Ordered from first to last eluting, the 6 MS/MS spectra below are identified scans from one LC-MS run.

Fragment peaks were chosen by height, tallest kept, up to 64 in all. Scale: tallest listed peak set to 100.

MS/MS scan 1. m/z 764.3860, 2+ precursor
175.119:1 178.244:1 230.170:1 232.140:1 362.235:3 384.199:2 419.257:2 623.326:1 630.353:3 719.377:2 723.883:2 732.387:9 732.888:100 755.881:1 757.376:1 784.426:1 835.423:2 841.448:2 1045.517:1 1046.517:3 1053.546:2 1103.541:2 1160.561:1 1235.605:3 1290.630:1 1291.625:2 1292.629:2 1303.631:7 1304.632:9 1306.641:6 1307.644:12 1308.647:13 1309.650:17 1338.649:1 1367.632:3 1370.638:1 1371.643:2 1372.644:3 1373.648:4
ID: [+304.2071]-GGPGGPGGPGGPM[+15.9949]GR - 0.90
Identified fragments: [(175.119, "y1 +R"), (232.140, "y2 +G"), (362.235, "b1 +[+304.2071]-G"), (419.257, "b2 +G"), (630.353, "b5 +PGG"), (784.426, "b7 +PG"), (841.448, "b8 +G"), (623.326, "y7-CH4SO"), (1045.517, "y13-CH4SO"), (732.387, "precursor-CH4SO²⁺")]

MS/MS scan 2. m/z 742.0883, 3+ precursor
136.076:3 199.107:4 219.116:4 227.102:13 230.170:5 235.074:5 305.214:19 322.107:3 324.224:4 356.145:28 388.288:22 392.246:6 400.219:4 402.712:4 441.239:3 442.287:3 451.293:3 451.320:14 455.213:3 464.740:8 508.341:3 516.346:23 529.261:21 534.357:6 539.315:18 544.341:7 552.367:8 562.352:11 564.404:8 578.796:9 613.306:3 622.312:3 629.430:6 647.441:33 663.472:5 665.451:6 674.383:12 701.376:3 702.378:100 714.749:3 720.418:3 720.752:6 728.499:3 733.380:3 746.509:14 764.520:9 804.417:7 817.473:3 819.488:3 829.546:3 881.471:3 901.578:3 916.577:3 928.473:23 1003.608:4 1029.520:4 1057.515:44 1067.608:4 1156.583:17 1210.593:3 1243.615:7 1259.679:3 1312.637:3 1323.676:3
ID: [+304.2071]-NLSTVM[+15.9949]DEIHTVLK[+304.2071] - 0.90
Identified fragments: [(451.320, "y1 +K[+304.2071]"), (564.404, "y2 +L"), (663.472, "y3 +V"), (764.520, "y4 +T"), (901.578, "y5 +H"), (451.293, "y5²⁺"), (720.418, "b4"), (819.488, "b5 +V"), (1210.593, "b8 +M[+15.9949]DE"), (1323.676, "b9 +I"), (746.509, "y4-H2O"), (442.287, "y5-H2O²⁺"), (1259.679, "b9-CH4SO"), (720.752, "precursor-CH4SO³⁺"), (305.214, "tag ion")]

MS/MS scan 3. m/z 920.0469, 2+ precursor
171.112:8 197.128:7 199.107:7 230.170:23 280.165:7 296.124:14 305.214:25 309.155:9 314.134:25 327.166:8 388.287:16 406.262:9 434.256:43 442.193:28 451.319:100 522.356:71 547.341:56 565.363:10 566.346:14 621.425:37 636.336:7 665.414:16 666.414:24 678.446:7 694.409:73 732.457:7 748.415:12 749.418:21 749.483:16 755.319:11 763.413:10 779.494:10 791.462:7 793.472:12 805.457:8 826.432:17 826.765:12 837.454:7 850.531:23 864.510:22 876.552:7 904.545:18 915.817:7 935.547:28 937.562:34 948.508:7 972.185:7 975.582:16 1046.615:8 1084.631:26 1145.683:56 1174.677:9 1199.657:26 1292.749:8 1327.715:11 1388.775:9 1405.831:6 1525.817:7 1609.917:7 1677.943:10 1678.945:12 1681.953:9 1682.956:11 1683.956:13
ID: [+304.2071]-ELFPIAAQVDK[+304.2071] - 0.99
Identified fragments: [(451.319, "y1 +K[+304.2071]"), (566.346, "y2 +D"), (665.414, "y3 +V"), (793.472, "y4 +Q"), (864.510, "y5 +A"), (935.547, "y6 +A"), (1145.683, "y8 +PI"), (1292.749, "y9 +F"), (1405.831, "y10 +L"), (434.256, "b1 +[+304.2071]-E"), (547.341, "b2 +L"), (694.409, "b3 +F"), (791.462, "b4 +P"), (904.545, "b5 +I"), (975.582, "b6 +A"), (1046.615, "b7 +A"), (1174.677, "b8 +Q"), (1388.775, "b10 +VD"), (406.262, "a1"), (666.414, "a3"), (876.552, "a5"), (305.214, "tag ion")]

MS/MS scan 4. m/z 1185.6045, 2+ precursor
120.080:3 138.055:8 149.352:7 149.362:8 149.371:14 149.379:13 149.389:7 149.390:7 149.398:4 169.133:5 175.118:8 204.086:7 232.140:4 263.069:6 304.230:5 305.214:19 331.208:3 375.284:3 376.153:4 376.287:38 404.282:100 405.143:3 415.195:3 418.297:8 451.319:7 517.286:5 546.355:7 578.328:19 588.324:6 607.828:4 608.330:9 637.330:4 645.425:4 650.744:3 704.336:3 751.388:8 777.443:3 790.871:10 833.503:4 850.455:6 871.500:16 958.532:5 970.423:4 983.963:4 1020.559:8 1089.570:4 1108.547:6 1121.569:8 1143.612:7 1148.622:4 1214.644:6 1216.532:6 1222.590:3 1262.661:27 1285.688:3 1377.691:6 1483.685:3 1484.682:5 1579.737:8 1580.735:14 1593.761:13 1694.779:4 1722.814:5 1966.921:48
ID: [+304.2071]-VPFESEDNQGIVYAWVGR - 0.99
Identified fragments: [(175.118, "y1 +R"), (232.140, "y2 +G"), (331.208, "y3 +V"), (517.286, "y4 +W"), (588.324, "y5 +A"), (751.388, "y6 +Y"), (850.455, "y7 +V"), (1020.559, "y9 +GI"), (1148.622, "y10 +Q"), (1262.661, "y11 +N"), (1377.691, "y12 +D"), (1593.761, "y14 +SE"), (1722.814, "y15 +E"), (1966.921, "y17 +PF"), (983.963, "y17²⁺"), (404.282, "b1 +[+304.2071]-V"), (777.443, "b4 +PFE"), (1108.547, "b7 +SED"), (1222.590, "b8 +N"), (376.287, "a1"), (120.080, "imm(F)"), (305.214, "tag ion")]

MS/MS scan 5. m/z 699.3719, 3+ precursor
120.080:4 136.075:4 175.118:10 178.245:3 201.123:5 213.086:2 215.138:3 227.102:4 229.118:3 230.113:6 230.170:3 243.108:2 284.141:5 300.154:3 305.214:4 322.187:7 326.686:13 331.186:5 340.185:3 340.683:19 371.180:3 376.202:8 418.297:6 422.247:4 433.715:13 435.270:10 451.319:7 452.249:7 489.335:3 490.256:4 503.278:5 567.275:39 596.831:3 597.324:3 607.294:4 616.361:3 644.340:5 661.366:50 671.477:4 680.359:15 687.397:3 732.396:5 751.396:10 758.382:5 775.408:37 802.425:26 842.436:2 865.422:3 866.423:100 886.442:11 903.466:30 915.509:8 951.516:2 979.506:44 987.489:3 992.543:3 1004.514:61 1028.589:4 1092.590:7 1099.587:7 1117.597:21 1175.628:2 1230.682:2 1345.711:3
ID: [+304.2071]-M[+15.9949]DLADLLTQNPELFR - 0.99
Identified fragments: [(175.118, "y1 +R"), (322.187, "y2 +F"), (435.270, "y3 +L"), (661.366, "y5 +PE"), (331.186, "y5²⁺"), (775.408, "y6 +N"), (903.466, "y7 +Q"), (1004.514, "y8 +T"), (1117.597, "y9 +L"), (1230.682, "y10 +L"), (1345.711, "y11 +D"), (452.249, "b1 +[+304.2071]-M[+15.9949]"), (567.275, "b2 +D"), (680.359, "b3 +L"), (751.396, "b4 +A"), (866.423, "b5 +D"), (979.506, "b6 +L"), (1092.590, "b7 +L"), (644.340, "y5-NH3"), (758.382, "y6-NH3"), (886.442, "y7-NH3"), (987.489, "y8-NH3"), (1099.587, "y9-H2O"), (503.278, "b2-CH4SO"), (616.361, "b3-CH4SO"), (687.397, "b4-CH4SO"), (802.425, "b5-CH4SO"), (915.509, "b6-CH4SO"), (1028.589, "b7-CH4SO"), (1175.628, "b8-H2O"), (951.516, "a6"), (201.123, "int. DL-CO"), (215.138, "int. LT"), (227.102, "int. PE"), (229.118, "int. DL"), (230.113, "int. TQ"), (243.108, "int. QN"), (300.154, "int. DLA"), (340.185, "int. PEL"), (120.080, "imm(F)"), (305.214, "tag ion")]

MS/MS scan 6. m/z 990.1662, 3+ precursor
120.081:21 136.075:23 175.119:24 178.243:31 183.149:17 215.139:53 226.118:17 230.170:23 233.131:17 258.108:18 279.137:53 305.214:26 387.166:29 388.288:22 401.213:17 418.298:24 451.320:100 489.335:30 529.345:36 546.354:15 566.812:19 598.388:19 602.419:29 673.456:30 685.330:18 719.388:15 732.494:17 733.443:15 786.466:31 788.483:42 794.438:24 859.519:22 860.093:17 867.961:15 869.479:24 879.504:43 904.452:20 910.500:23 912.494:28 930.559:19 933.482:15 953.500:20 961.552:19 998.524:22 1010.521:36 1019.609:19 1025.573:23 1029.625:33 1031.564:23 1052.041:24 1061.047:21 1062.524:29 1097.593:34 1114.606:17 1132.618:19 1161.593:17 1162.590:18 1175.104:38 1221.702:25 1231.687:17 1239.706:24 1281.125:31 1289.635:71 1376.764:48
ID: [+304.2071]-LALADAGDTVEDANFVEAM[+15.9949]ADAGILR - 0.99
Identified fragments: [(175.119, "y1 +R"), (529.345, "y5"), (933.482, "y9"), (1062.524, "y10 +E"), (1161.593, "y11 +V"), (418.298, "b1 +[+304.2071]-L"), (489.335, "b2 +A"), (602.419, "b3 +L"), (673.456, "b4 +A"), (788.483, "b5 +D"), (859.519, "b6 +A"), (1031.564, "b8 +GD"), (1132.618, "b9 +T"), (1231.687, "b10 +V"), (869.479, "y9-CH4SO"), (998.524, "y10-CH4SO"), (1097.593, "y11-CH4SO"), (1114.606, "b9-H2O"), (258.108, "int. ADA"), (120.081, "imm(F)"), (305.214, "tag ion"), (1162.590, "y11 iso1")]

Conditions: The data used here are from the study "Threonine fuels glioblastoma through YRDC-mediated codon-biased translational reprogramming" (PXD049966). Sample species: Homo sapiens. The study asks how threonine and the tRNA t6A-modifying enzyme YRDC support elevated translation in glioblastoma stem cells. Proteomes of patient-derived glioblastoma stem cells grown in control or threonine-altered medium were compared using multiplexed TMTpro labelling. Enzyme used for proteolysis: trypsin. The instrument in this experiment was Orbitrap Fusion Lumos; ions were fragmented by HCD.